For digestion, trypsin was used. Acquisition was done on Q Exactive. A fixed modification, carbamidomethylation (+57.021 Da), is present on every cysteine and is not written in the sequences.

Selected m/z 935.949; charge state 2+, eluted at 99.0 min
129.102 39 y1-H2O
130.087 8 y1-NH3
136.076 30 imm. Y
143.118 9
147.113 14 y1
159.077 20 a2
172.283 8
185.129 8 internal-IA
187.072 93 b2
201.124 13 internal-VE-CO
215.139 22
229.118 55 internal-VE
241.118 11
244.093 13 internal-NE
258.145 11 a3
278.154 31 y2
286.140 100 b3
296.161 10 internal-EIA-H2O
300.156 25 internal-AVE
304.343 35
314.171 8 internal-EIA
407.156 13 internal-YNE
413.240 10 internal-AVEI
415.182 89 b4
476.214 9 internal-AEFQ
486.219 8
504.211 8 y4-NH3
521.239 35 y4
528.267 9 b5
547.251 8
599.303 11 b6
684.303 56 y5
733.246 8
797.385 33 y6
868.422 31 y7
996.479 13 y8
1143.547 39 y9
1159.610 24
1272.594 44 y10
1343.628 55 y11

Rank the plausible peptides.
DAVEIAEFQAIYNEMK
How sure: 0.99

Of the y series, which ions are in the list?
y1, y2, y4, y5, y6, y7, y8, y9, y10 and y11.

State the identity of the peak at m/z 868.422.
m/z 868.422 = y7; the last 7 residues (AIYNEMK), charge 1+.

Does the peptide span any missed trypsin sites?
Zero.